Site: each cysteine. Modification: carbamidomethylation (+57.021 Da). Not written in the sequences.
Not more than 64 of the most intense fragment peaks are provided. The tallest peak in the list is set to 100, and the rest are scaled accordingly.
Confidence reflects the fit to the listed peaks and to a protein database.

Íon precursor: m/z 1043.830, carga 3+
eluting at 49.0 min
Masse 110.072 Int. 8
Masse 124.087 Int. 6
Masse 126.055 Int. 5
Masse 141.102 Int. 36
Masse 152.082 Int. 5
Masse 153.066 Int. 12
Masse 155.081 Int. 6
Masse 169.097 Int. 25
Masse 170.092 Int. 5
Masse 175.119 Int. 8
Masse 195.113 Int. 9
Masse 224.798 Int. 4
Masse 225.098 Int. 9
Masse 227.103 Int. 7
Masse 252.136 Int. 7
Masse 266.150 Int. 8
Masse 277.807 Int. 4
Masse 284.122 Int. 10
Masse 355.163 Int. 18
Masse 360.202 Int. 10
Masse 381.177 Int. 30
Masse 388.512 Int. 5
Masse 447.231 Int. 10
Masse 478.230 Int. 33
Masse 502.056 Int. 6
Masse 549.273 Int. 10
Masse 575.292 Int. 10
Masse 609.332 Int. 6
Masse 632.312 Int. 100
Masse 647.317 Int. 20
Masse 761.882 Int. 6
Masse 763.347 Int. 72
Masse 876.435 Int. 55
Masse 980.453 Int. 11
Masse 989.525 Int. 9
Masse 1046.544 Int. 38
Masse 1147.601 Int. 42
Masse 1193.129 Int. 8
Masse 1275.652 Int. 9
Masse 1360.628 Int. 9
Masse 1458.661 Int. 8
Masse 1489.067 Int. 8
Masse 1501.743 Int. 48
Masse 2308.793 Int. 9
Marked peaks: y8 at 632.312, y9 at 763.347, y10 at 876.435, y16 at 1501.743, y13 at 1147.601, y12 at 1046.544, int. AP-CO at 141.102, int. PPPGE at 478.230, int. PPGE at 381.177, int. AP at 169.097, int. EQP at 355.163, y7 at 575.292, y5 at 447.231, y4 at 360.202, int. PGE at 284.122, int. PP at 195.113, y14 at 1275.652, y11 at 989.525, int. SH at 225.098, int. APP at 266.150, Imm-H at 110.072, y1 at 175.119, int. PPG at 252.136, int. EP at 227.103, int. PG at 155.081
Likeliest peptide: [+43.0058]-GAPPPGEPGLSHSGSEQPEQTGLLMGGASGGAR
Confidence: highly likely, 90%
Elemental formula: C129H205N41O48S | Matched intensity: 81% | Bond coverage: 12 of 32 | Measured neutral mass: 3128.468 Da

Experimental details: The sample comes from Homo sapiens. Digestion of the proteins employed trypsin. The technique used to fragment the peptides was HCD.